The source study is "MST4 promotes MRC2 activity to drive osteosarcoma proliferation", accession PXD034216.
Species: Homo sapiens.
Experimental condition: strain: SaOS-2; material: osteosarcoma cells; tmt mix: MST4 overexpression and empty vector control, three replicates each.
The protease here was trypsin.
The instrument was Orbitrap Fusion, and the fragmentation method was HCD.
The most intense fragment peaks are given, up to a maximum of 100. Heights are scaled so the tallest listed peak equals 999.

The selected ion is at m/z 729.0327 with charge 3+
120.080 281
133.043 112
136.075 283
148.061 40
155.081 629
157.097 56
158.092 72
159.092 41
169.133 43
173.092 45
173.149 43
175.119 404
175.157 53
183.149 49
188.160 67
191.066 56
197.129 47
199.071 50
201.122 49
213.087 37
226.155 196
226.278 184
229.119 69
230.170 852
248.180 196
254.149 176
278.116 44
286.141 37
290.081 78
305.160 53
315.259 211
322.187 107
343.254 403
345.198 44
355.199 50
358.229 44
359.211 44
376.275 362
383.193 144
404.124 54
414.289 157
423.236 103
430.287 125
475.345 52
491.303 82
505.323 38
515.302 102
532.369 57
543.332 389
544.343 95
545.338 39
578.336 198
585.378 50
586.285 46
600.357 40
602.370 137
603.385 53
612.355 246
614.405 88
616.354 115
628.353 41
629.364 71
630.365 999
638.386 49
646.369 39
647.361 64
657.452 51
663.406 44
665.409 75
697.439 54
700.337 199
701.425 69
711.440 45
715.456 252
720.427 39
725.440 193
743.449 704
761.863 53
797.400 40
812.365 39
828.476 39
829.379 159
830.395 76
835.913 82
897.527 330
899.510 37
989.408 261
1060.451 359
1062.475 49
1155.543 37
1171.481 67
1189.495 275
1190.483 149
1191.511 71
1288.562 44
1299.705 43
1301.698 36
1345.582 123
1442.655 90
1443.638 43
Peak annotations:
* 120.080 = F immonium
* 133.043 = C(cam) immonium
* 136.075 = Y immonium
* 155.081 = int PG
* 157.097 = int GV
* 158.092 = y1-NH3
* 175.119 = y1
* 201.122 = int SL
* 229.119 = int VE
* 230.170 = cleaved tag
* 254.149 = int PGV
* 278.116 = int NY
* 286.141 = int GVE
* 290.081 = int C(cam)E
* 305.160 = y2-NH3
* 315.259 = a1
* 322.187 = y2
* 343.254 = b1
* 355.199 = int SLPG
* 383.193 = int PGVE
* 404.124 = int C(cam)EN
* 414.289 = b2
* 423.236 = y3
* 543.332 = b3
* 602.370 = a4
* 612.355 = b4-H2O
* 630.365 = b4
* 700.337 = y5
* 715.456 = a5
* 725.440 = b5-H2O
* 743.449 = b5
* 812.365 = y6-NH3
* 829.379 = y6
* 897.527 = b7
* 989.408 = y7
* 1060.451 = y8
* 1171.481 = y9-H2O
* 1189.495 = y9
* 1288.562 = y10
* 1345.582 = y11
Assignment: (tmt)-IAESLPGVEAC(cam)ENYTFR (very high, 99%)
Matched intensity: 68%
Bond coverage: 15 of 16
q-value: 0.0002
Protein match: Histone-lysine N-methyltransferase 2C (KMT2C, Q8NEZ4)
Taxon: Homo sapiens
Stretches of unproven order: N13-Y14